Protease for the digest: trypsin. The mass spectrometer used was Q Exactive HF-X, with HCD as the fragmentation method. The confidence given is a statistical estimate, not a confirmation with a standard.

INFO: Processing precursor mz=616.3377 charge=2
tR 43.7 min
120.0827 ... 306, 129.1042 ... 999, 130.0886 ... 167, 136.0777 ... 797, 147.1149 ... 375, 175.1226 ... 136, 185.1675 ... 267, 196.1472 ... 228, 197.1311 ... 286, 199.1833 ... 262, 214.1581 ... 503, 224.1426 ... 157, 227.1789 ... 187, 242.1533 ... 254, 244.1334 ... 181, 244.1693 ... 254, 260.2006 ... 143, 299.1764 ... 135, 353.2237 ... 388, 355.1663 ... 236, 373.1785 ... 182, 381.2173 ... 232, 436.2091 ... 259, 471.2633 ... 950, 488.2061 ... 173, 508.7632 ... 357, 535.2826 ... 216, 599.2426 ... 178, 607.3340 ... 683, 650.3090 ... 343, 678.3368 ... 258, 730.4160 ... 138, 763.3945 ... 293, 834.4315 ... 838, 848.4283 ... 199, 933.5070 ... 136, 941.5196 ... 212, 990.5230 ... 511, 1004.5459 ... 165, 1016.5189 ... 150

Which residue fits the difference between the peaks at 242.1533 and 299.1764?
The match is glycine (G): gap 57.0231, residue mass 57.0215.

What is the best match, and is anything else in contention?
QLGVAIDVSSDK
Posterior probability: 0.99
Other contenders: n/a

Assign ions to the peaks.
129.1042 -> y1-18 | 130.0886 -> y1-17 | 147.1149 -> y1 | 214.1581 -> a2 | 224.1426 -> b2-18 | 242.1533 -> b2 | 244.1334 -> y2-18 | 299.1764 -> b3 | 381.2173 -> b4-17 | 436.2091 -> y4 | 535.2826 -> y5 | 607.3340 -> p-18^2 | 650.3090 -> y6 | 763.3945 -> y7 | 834.4315 -> y8 | 933.5070 -> y9 | 990.5230 -> y10

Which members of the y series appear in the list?
y1, y4, y5, y6, y7, y8, y9 and y10.

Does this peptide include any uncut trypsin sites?
Missed sites: 0.

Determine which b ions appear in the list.
b2 and b3.